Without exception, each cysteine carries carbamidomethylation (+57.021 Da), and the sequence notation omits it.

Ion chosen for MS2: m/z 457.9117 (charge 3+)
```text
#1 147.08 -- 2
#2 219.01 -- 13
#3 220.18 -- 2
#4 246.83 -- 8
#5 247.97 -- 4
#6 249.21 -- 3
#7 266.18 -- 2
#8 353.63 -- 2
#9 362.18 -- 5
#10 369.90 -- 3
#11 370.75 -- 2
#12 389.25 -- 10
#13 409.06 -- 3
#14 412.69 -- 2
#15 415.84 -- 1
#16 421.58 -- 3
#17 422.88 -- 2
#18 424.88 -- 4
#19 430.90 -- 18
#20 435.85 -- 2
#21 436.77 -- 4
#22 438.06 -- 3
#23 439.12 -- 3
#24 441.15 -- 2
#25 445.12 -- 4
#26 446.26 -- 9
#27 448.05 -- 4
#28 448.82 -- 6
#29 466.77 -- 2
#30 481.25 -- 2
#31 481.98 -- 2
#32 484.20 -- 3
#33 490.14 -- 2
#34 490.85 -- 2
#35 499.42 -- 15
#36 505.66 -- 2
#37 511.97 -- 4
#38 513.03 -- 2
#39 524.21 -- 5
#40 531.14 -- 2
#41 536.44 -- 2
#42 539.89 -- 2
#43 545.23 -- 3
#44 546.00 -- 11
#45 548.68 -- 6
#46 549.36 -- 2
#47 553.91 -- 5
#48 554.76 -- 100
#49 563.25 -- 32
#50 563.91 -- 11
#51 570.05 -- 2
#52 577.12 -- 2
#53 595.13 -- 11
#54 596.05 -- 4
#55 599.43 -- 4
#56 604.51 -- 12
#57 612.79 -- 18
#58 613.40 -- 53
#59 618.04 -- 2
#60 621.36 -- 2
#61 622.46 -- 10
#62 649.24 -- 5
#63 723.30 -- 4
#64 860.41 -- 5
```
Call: FVQHHKATFEK (almost certain, 99%)
Precursor mass error: +2.7 ppm | Explained intensity: 66% | Bond coverage: 9 of 10 | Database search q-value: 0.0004 | Source protein: ATP-dependent RNA helicase DbpA (dbpA, A0A2T5IB93) | Neutral mass: 1370.713 Da
What each peak is:
219.01 → a2+
362.18 → y6++
389.25 → b6++
424.88 → b7++
430.90 → y7++
484.20 → a4+
499.42 → y8++
524.21 → y4+
548.68 → b9++
554.76 → y9-NH3++ or y9-H2O++
563.25 → y9++
595.13 → y5+
596.05 → y5+ 13C
612.79 → y10++
613.40 → b10++
649.24 → b5+
723.30 → y6+
860.41 → y7+

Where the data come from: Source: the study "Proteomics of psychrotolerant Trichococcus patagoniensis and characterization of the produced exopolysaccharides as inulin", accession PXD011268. Sample origin: Trichococcus patagoniensis. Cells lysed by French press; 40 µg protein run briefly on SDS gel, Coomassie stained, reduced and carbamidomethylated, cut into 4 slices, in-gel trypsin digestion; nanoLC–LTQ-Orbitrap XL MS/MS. Sample details: strain: DSM 18806T; material: cells; treatment: growth at 0 °C; extract: French press lysate, in-gel tryptic digest; fraction: gel slice b. Enzyme used for proteolysis: trypsin. The spectra were recorded with CID fragmentation. Expect fragment mass errors of up to 0.5 m/z.